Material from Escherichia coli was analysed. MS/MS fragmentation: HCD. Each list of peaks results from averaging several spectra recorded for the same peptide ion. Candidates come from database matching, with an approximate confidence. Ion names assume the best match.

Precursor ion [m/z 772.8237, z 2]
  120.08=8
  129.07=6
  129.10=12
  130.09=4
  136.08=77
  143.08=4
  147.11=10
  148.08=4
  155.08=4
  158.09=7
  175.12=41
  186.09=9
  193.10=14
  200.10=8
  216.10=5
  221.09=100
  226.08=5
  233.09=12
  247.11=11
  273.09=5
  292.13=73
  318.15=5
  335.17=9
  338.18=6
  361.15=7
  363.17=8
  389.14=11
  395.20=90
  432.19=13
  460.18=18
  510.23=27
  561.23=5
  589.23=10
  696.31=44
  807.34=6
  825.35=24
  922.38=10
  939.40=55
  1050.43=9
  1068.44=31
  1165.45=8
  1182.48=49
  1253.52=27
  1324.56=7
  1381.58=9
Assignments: 221.09: b_2, 395.20: y_3, 136.08: imm Y, 292.13: b_3, 939.40: y_7, 1182.48: y_9, 696.31: y_5, 175.12: y_1, 1068.44: y_8, 1253.52: y_10, 510.23: y_4, 825.35: y_6, 460.18: b_5-NH3, 193.10: a_2, 589.23: b_6-NH3, 922.38: y_7-NH3, 1381.58: y_12, 186.09: internal AN, 1050.43: y_8-H2O, 335.17: a_4, 363.17: b_4, 200.10: internal GAA, 1165.45: y_9-NH3, 1324.56: y_11, 158.09: y_1-NH3, 807.34: y_6-H2O, 129.07: internal GA, 338.18: y_2, 143.08: internal AA
What it could be:
  YGAANENEWDGYR (confidence 0.99)
Calculated mass: 1543.6328 Da; Cleavages seen: 12 of 12; Protein's organism: Escherichia coli; Order not fixed by the main ion series: none